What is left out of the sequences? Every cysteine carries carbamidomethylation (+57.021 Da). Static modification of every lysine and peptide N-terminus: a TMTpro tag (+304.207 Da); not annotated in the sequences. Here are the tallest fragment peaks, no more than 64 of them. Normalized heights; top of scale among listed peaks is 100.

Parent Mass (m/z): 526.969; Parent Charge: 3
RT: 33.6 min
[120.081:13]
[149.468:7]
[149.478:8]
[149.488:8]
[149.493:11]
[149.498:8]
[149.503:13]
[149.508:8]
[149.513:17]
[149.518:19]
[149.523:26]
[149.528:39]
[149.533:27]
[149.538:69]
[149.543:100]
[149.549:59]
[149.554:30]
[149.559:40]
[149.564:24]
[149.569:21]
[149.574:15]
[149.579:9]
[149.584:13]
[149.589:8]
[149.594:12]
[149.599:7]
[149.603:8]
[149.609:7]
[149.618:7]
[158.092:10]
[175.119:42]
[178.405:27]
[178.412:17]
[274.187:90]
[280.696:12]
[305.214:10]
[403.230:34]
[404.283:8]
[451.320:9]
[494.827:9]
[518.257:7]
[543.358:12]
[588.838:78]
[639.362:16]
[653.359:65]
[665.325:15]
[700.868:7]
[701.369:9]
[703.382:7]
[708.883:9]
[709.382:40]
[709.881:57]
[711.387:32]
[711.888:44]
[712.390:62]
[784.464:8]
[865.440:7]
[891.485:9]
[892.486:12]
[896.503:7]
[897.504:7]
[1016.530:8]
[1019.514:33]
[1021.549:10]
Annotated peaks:
175.119 y1
274.187 y2
403.230 y3
518.257 y4
665.325 y5
865.440 y7
1019.514 y9
404.283 b1
280.696 b2 2+
588.838 b8 2+
653.359 b9 2+
158.092 y1-NH3
543.358 b2-NH3
784.464 b5-NH3
120.081 immonium F
305.214 cleaved tag
Best candidate: VRPGSLFDEVR
Certainty: secure
Competing matches: -
Elemental formula: C64[13C]7H116N18[15N]2O20 | Intensity explained: 30% | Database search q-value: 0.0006 | Protein's organism: Homo sapiens | Neutral mass: 1577.885 Da | Order taken from the database: P3-G4, S5-L6

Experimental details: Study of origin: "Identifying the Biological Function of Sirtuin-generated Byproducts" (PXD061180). The sample derives from Homo sapiens. The study asks whether O-acetyl-ADP-ribose, a byproduct of sirtuin deacetylation, and related metabolites bind proteins. HCT116 cell lysates were treated with water or each metabolite, heated over a temperature gradient, and the soluble proteome was quantified in one TMTpro multiplex using a proteome integral solubility (PISA) assay. The runs are basic reversed-phase fractions of that single multiplex. Proteolytic enzyme: trypsin. The instrument in this experiment was Orbitrap Fusion Lumos; ions were fragmented by HCD.